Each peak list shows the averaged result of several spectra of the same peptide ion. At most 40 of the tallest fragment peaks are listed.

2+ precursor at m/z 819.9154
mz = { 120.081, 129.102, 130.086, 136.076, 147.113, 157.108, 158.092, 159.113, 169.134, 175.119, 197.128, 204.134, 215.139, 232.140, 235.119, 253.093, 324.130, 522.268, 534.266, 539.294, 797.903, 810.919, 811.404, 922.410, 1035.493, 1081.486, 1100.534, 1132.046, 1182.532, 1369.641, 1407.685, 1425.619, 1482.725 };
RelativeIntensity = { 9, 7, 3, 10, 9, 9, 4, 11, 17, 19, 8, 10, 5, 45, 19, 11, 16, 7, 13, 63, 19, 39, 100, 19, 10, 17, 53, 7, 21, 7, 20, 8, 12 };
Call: RLGPDVYQTFTEGR
Assignment confidence: 90%
Modified residues: none | Chemical formula: C72H111N21O23 | Matched intensity: 63% | Bonds covered: 5 of 13 | Source protein: Probable dimethyl sulfoxide reductase chain YnfF (ynfF, P77783) | Location: 565-578 | Protein's organism: Escherichia coli
Peak identities: 175.119 [y1] | 232.140 [y2] | 1100.534 [y9] | 1369.641 [y12] | 1482.725 [y13] | 539.294 [b5] | 1407.685 [b12] | 157.108 [y1-H2O] | 158.092 [y1-NH3] | 522.268 [b5-NH3] | 810.919 [parent-H2O 2+] | 811.404 [parent-NH3 2+] | 120.081 [immonium F] | 136.076 [immonium Y]

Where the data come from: Origin (species): Escherichia coli. Fragment ions were generated by HCD.